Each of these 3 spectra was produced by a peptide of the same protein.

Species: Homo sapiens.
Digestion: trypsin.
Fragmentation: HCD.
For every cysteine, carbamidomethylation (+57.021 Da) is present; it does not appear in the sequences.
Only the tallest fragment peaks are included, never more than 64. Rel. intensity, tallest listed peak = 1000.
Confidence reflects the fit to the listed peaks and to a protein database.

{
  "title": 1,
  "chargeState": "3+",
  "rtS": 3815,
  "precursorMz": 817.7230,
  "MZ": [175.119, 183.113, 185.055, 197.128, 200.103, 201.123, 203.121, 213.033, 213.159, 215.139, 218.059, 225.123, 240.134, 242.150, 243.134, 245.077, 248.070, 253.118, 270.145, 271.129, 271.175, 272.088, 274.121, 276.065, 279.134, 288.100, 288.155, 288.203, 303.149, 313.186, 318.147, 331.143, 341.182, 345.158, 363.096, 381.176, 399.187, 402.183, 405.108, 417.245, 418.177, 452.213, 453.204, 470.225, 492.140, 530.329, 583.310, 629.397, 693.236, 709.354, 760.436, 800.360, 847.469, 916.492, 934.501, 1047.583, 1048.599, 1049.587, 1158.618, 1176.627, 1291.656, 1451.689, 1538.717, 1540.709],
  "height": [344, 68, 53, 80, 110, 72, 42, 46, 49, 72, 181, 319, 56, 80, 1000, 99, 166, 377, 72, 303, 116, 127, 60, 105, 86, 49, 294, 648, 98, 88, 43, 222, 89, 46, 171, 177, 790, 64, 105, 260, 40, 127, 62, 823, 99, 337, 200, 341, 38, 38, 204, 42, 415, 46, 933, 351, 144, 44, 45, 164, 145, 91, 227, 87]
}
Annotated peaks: [(175.12, "y1 +R"), (288.20, "y2 +L"), (417.25, "y3 +E"), (530.33, "y4 +L"), (629.40, "y5 +V"), (760.44, "y6 +M"), (847.47, "y7 +S"), (934.50, "y8 +S"), (1047.58, "y9 +L"), (1176.63, "y10 +E"), (1291.66, "y11 +D"), (1451.69, "y12 +C"), (1538.72, "y13 +S"), (271.13, "b2 +(ac)-DL"), (399.19, "b3 +Q"), (470.23, "b4 +A"), (583.31, "b5 +I"), (800.36, "b7 +CG"), (271.18, "y2-NH3"), (916.49, "y8-H2O"), (1158.62, "y10-H2O"), (253.12, "b2-H2O"), (381.18, "b3-H2O"), (452.21, "b4-H2O"), (243.13, "a2"), (183.11, "IS-H2O internal"), (200.10, "QA internal"), (201.12, "IS internal"), (213.16, "VL internal"), (218.06, "CG internal"), (242.15, "LQ internal"), (245.08, "DE internal"), (248.07, "SC internal"), (270.15, "LSS-H2O internal"), (274.12, "IC internal"), (276.07, "CD internal"), (288.16, "LSS internal"), (313.19, "LQA internal"), (318.15, "SMV internal"), (331.14, "ICG internal"), (345.16, "AIC internal"), (363.10, "SCD internal"), (402.18, "AICG internal"), (405.11, "CDE internal"), (418.18, "CGIS internal"), (492.14, "SCDE internal")]
Peptide candidates: {"(ac)-DLQAICGISCDELSSMVLELR": "near certain, 99%"}

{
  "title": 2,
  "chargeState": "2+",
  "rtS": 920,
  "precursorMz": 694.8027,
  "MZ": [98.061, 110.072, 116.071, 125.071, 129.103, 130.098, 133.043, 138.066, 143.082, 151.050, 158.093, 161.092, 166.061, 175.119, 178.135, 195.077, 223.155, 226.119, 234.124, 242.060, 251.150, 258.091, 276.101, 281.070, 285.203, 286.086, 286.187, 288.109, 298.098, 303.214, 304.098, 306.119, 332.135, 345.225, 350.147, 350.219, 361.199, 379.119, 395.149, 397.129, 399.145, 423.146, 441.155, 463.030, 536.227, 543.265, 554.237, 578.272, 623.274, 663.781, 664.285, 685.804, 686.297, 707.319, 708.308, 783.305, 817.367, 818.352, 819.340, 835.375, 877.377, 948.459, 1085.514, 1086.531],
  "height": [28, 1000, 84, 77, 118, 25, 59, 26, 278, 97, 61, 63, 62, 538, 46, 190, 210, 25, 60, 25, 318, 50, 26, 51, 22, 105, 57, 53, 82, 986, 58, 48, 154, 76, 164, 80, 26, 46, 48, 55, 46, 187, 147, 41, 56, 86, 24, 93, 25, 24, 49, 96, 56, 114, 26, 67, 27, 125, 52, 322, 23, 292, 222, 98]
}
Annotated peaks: [(175.12, "y1 +R"), (303.21, "y2 +K"), (578.27, "y4 +CD"), (707.32, "y5 +E"), (835.38, "y6 +Q"), (948.46, "y7 +I"), (1085.51, "y8 +H"), (543.27, "y8^2+"), (623.27, "y9^2+ +C"), (304.10, "b2 +(ac)-TC"), (441.16, "b3 +H"), (554.24, "b4 +I"), (158.09, "y1-NH3"), (285.20, "y2-H2O"), (286.19, "y2-NH3"), (817.37, "y6-H2O"), (818.35, "y6-NH3"), (286.09, "b2-H2O"), (423.15, "b3-H2O"), (536.23, "b4-H2O"), (664.29, "b5-H2O"), (116.07, "a1"), (276.10, "a2"), (685.80, "p-H2O^2+"), (686.30, "p-NH3^2+"), (223.16, "HI-CO internal"), (251.15, "HI internal"), (298.10, "CH internal"), (110.07, "immonium H"), (133.04, "immonium C(cam)")]
Peptide candidates: {"(ac)-TCHIQECDKR": "very likely, 90%"}

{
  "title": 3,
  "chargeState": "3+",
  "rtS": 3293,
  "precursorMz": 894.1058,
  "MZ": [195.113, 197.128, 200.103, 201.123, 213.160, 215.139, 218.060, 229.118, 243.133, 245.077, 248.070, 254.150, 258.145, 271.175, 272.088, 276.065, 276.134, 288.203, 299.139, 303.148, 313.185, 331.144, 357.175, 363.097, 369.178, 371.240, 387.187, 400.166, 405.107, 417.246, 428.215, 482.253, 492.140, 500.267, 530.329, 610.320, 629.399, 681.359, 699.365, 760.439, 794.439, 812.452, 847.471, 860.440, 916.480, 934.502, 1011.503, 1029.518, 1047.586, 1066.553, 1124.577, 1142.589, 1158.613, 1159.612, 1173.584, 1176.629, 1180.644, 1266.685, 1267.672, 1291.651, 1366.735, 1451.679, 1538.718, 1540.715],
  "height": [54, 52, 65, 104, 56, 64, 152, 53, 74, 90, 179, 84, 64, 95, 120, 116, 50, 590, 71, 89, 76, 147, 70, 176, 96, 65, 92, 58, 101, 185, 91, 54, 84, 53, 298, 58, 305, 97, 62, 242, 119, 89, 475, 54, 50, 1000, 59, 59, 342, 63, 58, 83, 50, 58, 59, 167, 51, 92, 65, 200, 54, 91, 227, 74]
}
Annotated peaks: [(288.20, "y2 +LR"), (417.25, "y3 +E"), (530.33, "y4 +L"), (629.40, "y5 +V"), (760.44, "y6 +M"), (847.47, "y7 +S"), (934.50, "y8 +S"), (1047.59, "y9 +L"), (1176.63, "y10 +E"), (1291.65, "y11 +D"), (1451.68, "y12 +C"), (1538.72, "y13 +S"), (387.19, "b3 +(ac)-TKD"), (500.27, "b4 +L"), (699.37, "b6 +QA"), (812.45, "b7 +I"), (1142.59, "b10 +CGI"), (271.18, "y2-NH3"), (1158.61, "y10-H2O"), (1159.61, "y10-NH3"), (254.15, "b2-H2O"), (369.18, "b3-H2O"), (610.32, "b5-H2O"), (681.36, "b6-H2O"), (794.44, "b7-H2O"), (1124.58, "b10-H2O"), (200.10, "QA internal"), (201.12, "IS internal"), (213.16, "VL internal"), (215.14, "EL-CO internal"), (218.06, "CG internal"), (229.12, "DL internal"), (243.13, "EL internal"), (245.08, "DE internal"), (248.07, "SC internal"), (258.15, "GIS internal"), (276.07, "CD internal"), (313.19, "LQA internal"), (331.14, "ICG internal"), (357.18, "DLQ internal"), (363.10, "SCD internal"), (405.11, "CDE internal"), (428.22, "DLQA internal"), (492.14, "SCDE internal")]
Peptide candidates: {"(ac)-TKDLQAICGISCDELSSMVLELR": "near certain, 99%"}

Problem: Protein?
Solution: Thrombospondin-1 (THBS1, P07996).

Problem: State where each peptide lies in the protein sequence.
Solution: TKDLQAICGISCDELSSMVLELR (263-285), DLQAICGISCDELSSMVLELR (265-285), TCHIQECDKR (422-431).

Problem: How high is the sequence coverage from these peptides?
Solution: Sequence coverage: 33/1170 residues, 3%.